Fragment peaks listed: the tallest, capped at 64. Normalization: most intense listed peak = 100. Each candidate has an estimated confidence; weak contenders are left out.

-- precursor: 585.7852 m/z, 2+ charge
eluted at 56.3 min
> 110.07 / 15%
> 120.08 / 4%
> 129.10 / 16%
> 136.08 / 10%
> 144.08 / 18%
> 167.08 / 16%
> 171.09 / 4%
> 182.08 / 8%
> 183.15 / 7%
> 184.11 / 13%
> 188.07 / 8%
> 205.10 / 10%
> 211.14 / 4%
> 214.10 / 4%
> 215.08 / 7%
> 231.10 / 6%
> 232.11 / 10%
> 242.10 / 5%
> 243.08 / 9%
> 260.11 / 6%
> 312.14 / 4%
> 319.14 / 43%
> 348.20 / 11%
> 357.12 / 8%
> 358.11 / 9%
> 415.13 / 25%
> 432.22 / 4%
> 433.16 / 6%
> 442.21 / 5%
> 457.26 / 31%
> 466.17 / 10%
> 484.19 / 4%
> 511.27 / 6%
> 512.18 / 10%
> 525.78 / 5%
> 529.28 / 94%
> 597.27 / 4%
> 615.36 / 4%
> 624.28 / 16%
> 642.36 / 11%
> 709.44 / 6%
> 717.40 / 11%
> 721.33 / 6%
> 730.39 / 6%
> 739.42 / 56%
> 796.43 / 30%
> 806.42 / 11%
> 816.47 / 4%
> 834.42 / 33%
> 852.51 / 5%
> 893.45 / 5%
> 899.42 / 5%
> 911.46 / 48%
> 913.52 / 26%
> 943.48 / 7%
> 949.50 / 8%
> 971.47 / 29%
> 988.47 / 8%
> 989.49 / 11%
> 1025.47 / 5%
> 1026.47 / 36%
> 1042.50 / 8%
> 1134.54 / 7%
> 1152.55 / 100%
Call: QMDGPLPLHY
How sure: 99%
PTMs: none | Formula: C53H79N13O15S | Share of listed intensity explained: 56% | Protein match: Sestrin-1 (SESN1, Q9Y6P5) | Location: 107-116 | Species: Homo sapiens
Fragment annotation:
> 110.07 / 15% <immonium H>
> 120.08 / 4% <unknown>
> 129.10 / 16% <unknown>
> 136.08 / 10% <immonium Y>
> 144.08 / 18% <unknown>
> 167.08 / 16% <unknown>
> 171.09 / 4% <unknown>
> 182.08 / 8% <y1+>
> 183.15 / 7% <internal-PL-CO>
> 184.11 / 13% <unknown>
> 188.07 / 8% <unknown>
> 205.10 / 10% <unknown>
> 211.14 / 4% <internal-PL>
> 214.10 / 4% <unknown>
> 215.08 / 7% <unknown>
> 231.10 / 6% <unknown>
> 232.11 / 10% <a2+>
> 242.10 / 5% <b2-H2O+>
> 243.08 / 9% <b2-NH3+>
> 260.11 / 6% <b2+>
> 312.14 / 4% <unknown>
> 319.14 / 43% <y2+>
> 348.20 / 11% <internal-PLH>
> 357.12 / 8% <b3-H2O+>
> 358.11 / 9% <b3-NH3+>
> 415.13 / 25% <b4-NH3+>
> 432.22 / 4% <y3+>
> 433.16 / 6% <unknown>
> 442.21 / 5% <unknown>
> 457.26 / 31% <unknown>
> 466.17 / 10% <unknown>
> 484.19 / 4% <unknown>
> 511.27 / 6% <y4-H2O+>
> 512.18 / 10% <b5-NH3+>
> 525.78 / 5% <unknown>
> 529.28 / 94% <y4+>
> 597.27 / 4% <unknown>
> 615.36 / 4% <unknown>
> 624.28 / 16% <b6-H2O+>
> 642.36 / 11% <y5+>
> 709.44 / 6% <unknown>
> 717.40 / 11% <unknown>
> 721.33 / 6% <b7-H2O+>
> 730.39 / 6% <unknown>
> 739.42 / 56% <y6+>
> 796.43 / 30% <y7+>
> 806.42 / 11% <unknown>
> 816.47 / 4% <unknown>
> 834.42 / 33% <b8-H2O+>
> 852.51 / 5% <unknown>
> 893.45 / 5% <y8-H2O+>
> 899.42 / 5% <unknown>
> 911.46 / 48% <y8+>
> 913.52 / 26% <unknown>
> 943.48 / 7% <unknown>
> 949.50 / 8% <unknown>
> 971.47 / 29% <b9-H2O+>
> 988.47 / 8% <unknown>
> 989.49 / 11% <b9+>
> 1025.47 / 5% <unknown>
> 1026.47 / 36% <unknown>
> 1042.50 / 8% <y9+>
> 1134.54 / 7% <unknown>
> 1152.55 / 100% <unknown>

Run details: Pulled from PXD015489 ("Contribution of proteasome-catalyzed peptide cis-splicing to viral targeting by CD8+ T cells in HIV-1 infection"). Organism(s): Homo sapiens. Sample conditions: strain: C8166; material: T cell line cells; treatment: uninfected; extract: HLA class I-bound peptides (W6/32 immunoprecipitation). These peptides were analyzed without prior protease digestion. Spectrometer: Orbitrap Fusion Lumos.